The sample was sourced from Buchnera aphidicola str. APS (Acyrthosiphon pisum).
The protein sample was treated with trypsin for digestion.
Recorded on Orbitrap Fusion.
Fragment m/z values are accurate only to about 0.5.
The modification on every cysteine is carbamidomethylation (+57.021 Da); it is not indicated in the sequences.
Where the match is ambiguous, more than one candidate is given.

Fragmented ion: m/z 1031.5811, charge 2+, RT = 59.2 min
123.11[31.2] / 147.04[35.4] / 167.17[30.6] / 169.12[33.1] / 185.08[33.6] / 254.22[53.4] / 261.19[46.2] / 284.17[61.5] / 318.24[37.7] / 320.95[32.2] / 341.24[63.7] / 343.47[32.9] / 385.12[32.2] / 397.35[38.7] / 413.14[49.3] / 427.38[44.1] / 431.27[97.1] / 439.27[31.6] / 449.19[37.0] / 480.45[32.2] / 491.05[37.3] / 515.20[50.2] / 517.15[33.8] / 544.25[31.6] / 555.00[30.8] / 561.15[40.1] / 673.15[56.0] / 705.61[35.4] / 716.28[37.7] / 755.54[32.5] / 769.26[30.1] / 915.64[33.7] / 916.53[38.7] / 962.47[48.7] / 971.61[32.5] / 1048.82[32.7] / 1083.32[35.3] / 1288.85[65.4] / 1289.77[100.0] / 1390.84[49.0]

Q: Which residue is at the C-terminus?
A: K = lysine.

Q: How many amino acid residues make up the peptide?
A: The peptide has 19 residues.

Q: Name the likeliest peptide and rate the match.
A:
1. IGIM(ox)IETPASAIIAEYLIK: 99%

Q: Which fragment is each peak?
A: y1 = 147.04, b3 = 284.17, b4-H2O = 413.14, b4 = 431.27, b5 = 544.25, y10++ = 561.15, b6 = 673.15, y8 = 962.47, y12 = 1288.85

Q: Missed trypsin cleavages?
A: No site was missed.